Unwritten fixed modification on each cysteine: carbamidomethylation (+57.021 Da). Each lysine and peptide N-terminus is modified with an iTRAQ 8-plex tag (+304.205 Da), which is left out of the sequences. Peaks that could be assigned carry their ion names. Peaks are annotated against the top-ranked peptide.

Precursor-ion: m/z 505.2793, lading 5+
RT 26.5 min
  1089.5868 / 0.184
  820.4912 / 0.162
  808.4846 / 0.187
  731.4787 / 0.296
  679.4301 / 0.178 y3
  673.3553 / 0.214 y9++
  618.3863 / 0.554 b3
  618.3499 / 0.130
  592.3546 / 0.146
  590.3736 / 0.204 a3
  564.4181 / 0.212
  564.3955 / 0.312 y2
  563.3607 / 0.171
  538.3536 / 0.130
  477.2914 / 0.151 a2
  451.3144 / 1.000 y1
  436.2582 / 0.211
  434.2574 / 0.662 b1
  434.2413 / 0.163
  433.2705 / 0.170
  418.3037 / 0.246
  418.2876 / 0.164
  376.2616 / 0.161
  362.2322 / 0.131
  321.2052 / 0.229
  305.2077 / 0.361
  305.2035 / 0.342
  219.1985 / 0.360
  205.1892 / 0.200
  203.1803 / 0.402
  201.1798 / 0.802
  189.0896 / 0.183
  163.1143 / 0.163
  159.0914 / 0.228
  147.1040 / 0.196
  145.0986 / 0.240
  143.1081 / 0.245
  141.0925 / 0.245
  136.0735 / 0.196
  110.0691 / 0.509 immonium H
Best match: EALLANNFSQDAHQDIK (90%)
Monoisotopic mass: 2521.3386 Da
Intensity explained: 34%
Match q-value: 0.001
Neutral mass: 2521.360 Da
Residues the ladder does not order: A2-L3, L4-F8, S9-Q14

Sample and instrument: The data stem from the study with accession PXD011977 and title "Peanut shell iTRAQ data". Sample from Arachis hypogaea. Recorded for this sample: run type: fraction series; material: shell; extract: high-pH reversed-phase peptide fraction; itraq channels: mixed treatment conditions. The proteins had been digested by trypsin. The measurements were made on TripleTOF 5600.